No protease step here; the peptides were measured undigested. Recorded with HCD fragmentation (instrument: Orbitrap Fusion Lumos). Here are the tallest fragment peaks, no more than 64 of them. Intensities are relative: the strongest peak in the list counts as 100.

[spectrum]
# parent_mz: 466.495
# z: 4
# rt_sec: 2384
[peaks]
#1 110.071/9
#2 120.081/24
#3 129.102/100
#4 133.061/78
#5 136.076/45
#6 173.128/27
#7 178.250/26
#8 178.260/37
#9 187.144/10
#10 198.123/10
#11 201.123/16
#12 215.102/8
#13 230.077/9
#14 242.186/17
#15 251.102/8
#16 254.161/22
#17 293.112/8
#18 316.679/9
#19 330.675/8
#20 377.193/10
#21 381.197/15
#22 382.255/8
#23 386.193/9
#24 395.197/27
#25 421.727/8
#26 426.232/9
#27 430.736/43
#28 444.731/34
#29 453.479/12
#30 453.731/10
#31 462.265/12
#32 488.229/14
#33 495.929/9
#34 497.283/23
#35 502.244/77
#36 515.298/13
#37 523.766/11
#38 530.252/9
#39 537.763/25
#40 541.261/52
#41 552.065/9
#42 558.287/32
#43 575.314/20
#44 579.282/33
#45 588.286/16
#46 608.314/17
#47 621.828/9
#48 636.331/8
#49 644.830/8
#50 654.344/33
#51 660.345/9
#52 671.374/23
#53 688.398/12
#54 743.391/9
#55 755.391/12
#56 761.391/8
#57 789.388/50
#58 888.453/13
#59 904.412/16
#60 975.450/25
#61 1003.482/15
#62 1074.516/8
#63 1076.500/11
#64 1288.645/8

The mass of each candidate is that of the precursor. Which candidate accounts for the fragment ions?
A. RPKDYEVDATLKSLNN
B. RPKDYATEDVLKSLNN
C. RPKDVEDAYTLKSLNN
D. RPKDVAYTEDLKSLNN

(A)

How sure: almost certain, 99%
Ion assignments:
* 133.061 = y1
* 502.244 = b8^2+
* 789.388 = b6
* 136.076 = Y immonium
* 444.731 = b7^2+
* 579.282 = b10-18^2+
* 558.287 = y5-17
* 173.128 = SL-28 internal
* 395.197 = b6^2+
* 537.763 = b9^2+
* 497.283 = b4
* 671.374 = y6-17
* 254.161 = b2
* 575.314 = y5
* 242.186 = LK internal
* 201.123 = SL internal
* 588.286 = b10^2+
* 1003.482 = b8
* 888.453 = b7
* 688.398 = y6
* 743.391 = b13-18^2+
* 660.345 = b5
* 230.077 = y2-17
* 386.193 = b6-18^2+
* 644.830 = b11^2+
* 293.112 = YE internal
* 215.102 = VD internal
* 330.675 = b5^2+
* 1074.516 = b9
* 382.255 = b3
* 761.391 = a6
* 1288.645 = b11